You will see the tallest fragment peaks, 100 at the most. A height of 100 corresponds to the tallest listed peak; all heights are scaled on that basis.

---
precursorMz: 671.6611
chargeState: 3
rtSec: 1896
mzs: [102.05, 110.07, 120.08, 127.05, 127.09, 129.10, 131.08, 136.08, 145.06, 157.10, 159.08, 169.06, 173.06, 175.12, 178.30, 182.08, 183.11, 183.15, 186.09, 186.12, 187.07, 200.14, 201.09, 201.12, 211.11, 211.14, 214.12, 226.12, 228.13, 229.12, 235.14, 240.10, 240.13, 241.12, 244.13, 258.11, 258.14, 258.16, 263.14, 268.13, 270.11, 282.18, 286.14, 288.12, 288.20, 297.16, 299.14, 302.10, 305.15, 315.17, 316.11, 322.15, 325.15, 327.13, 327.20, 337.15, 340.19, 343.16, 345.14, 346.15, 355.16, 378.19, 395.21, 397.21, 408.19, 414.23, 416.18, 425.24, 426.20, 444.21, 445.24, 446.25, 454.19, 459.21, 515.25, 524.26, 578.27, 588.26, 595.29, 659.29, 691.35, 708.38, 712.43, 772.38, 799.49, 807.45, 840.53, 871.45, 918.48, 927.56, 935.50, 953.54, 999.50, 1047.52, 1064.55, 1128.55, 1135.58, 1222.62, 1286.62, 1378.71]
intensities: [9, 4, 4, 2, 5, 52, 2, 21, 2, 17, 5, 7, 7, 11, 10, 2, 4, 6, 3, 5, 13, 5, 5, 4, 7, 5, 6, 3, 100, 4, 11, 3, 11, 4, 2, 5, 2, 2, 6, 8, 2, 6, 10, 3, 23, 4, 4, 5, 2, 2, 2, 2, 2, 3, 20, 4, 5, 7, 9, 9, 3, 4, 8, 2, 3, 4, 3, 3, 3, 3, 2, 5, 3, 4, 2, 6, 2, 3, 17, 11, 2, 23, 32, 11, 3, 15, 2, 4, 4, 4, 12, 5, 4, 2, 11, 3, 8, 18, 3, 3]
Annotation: 175.12 is y1, 322.15 is y2, 459.21 is y3, 588.26 is y4, 659.29 is y5, 772.38 is y6, 871.45 is y7, 999.50 is y8, 1128.55 is y9, 1286.62 is y11, 157.10 is b2, 286.14 is b3, 343.16 is b4, 258.16 is y2-CH4SO, 395.21 is y3-CH4SO, 524.26 is y4-CH4SO, 595.29 is y5-CH4SO, 708.38 is y6-CH4SO, 807.45 is y7-CH4SO, 935.50 is y8-CH4SO, 1064.55 is y9-CH4SO, 1135.58 is y10-CH4SO, 1222.62 is y11-CH4SO, 1378.71 is y13-CH4SO, 268.13 is b3-H2O, 325.15 is b4-H2O, 129.10 is a2, 258.14 is a3, 315.17 is a4, 226.12 is internal-GVS-H2O, 244.13 is internal-GVS, 270.11 is internal-SAE-H2O, 288.12 is internal-SAE, 416.18 is internal-SAEQ, 102.05 is immonium E, 110.07 is immonium H
Assignment: GVEGVEGVSAEQVIAEHM[+15.9949]R (99%)
Modified residues: oxidation on M18; Chemical formula: C83H137N25O31S; Explained intensity: 40%; Protein: Calponin-homology (CH) domain-containing protein (O3P69_019218, A0AAW0SWZ8); Neutral mass: 2011.961 Da; Stretches of unproven order: G1-V2, V5-V8, S9-A10

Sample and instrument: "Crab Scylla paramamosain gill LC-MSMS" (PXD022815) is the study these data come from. Sample organism: Scylla paramamosain. Protease: trypsin. MS instrument: Orbitrap Fusion Lumos | fragmentation: HCD.